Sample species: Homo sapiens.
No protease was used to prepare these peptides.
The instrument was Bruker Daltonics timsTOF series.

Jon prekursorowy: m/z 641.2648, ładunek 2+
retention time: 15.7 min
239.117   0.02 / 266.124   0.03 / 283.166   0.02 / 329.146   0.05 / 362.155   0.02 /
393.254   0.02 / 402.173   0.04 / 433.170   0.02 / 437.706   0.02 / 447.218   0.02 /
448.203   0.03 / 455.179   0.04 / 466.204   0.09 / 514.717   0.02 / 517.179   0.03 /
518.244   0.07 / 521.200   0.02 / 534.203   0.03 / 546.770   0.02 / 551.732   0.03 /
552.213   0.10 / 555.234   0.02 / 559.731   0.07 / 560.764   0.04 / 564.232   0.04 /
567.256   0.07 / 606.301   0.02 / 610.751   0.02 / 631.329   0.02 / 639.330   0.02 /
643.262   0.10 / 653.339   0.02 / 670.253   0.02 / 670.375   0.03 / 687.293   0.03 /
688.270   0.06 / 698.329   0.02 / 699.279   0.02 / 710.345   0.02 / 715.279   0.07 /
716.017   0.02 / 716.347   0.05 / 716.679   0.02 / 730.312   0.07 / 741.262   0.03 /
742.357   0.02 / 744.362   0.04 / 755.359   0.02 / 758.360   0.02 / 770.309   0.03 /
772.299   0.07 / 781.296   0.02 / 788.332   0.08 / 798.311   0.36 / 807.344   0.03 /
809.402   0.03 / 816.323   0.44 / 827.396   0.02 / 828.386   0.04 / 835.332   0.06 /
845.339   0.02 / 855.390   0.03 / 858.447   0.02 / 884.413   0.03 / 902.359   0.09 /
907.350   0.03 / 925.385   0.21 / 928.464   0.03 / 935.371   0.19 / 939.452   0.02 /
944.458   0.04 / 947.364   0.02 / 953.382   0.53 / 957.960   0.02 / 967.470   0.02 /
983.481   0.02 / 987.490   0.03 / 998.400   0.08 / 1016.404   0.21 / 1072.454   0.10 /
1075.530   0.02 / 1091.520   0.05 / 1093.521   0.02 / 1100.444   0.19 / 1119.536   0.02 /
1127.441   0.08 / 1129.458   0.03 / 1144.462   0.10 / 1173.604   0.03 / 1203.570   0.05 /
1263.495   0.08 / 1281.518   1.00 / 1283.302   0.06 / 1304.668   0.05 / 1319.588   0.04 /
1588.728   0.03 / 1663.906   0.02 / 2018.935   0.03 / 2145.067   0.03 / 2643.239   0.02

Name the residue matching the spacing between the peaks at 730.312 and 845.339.
Taking the difference yields 115.027, in agreement with aspartate (D), residue mass 115.027.

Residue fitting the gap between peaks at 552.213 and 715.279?
The gap equals 163.066 and corresponds to tyrosine (Y), which has a residue mass of 163.063.

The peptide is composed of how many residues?
It has 10 residues.

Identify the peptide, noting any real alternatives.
{"HQNGDYTHFY": "99%"}

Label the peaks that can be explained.
239.117 internal TH, 266.124 b2, 329.146 y2, 362.155 b3-H2O, 402.173 internal YTH, 466.204 y3, 534.203 b5-H2O, 552.213 b5, 564.232 y9-NH3^2+, 567.256 y4, 715.279 b6, 730.312 y5, 788.332 a7, 798.311 b7-H2O, 816.323 b7, 845.339 y6, 902.359 y7, 925.385 a8, 935.371 b8-H2O, 953.382 b8, 998.400 y8-H2O, 1016.404 y8, 1072.454 a9, 1100.444 b9, 1127.441 y9-NH3, 1144.462 y9, 1281.518 p

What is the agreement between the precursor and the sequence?
The deviation from the calculated m/z of 641.2678 is -4.7 ppm.

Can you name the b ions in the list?
b2, b5, b6, b7, b8 and b9.

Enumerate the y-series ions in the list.
y2, y3, y4, y5, y6, y7, y8 and y9.